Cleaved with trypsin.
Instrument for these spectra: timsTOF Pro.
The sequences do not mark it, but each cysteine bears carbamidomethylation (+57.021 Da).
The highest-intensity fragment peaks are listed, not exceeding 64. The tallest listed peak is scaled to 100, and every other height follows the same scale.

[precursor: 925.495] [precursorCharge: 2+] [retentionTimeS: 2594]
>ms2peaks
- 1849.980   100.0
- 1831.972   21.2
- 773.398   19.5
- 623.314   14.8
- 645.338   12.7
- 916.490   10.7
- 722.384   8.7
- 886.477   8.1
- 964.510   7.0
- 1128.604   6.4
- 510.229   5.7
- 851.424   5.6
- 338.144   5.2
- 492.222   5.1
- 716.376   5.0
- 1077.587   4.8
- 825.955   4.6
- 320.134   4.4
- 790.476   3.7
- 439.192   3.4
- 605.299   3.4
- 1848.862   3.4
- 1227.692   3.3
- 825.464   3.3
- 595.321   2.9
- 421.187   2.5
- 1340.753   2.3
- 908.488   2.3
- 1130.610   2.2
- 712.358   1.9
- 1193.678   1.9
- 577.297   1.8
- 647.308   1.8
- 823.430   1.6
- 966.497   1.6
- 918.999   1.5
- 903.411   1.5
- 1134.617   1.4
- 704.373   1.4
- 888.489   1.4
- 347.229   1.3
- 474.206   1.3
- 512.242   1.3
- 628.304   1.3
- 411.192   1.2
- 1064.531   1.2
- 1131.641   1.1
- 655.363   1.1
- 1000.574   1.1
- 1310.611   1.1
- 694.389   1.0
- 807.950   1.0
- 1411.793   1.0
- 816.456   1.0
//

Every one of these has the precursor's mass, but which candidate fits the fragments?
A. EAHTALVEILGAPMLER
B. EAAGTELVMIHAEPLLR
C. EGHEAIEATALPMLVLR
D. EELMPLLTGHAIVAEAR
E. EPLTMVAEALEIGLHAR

A; EAHTALVEILGAPMLER.

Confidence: 99%
Peak annotations: 320.134 (b(3)-H2O); 338.144 (b(3)); 421.187 (b(4)-H2O); 439.192 (b(4)); 492.222 (b(5)-H2O); 510.229 (b(5)); 595.321 (a(6)); 605.299 (b(6)-H2O); 623.314 (b(6)); 628.304 (y(5)-NH3); 645.338 (y(5)); 694.389 (a(7)); 704.373 (b(7)-H2O); 716.376 (y(6)); 722.384 (b(7)); 773.398 (y(7)); 816.456 (y(15)-H2O++); 823.430 (a(8)); 825.464 (y(15)++); 851.424 (b(8)); 886.477 (y(8)); 916.490 (prec-H2O++); 964.510 (b(9)); 1077.587 (b(10)); 1128.604 (y(10)); 1134.617 (b(11)); 1227.692 (y(11)); 1340.753 (y(12)); 1411.793 (y(13)); 1849.980 (prec)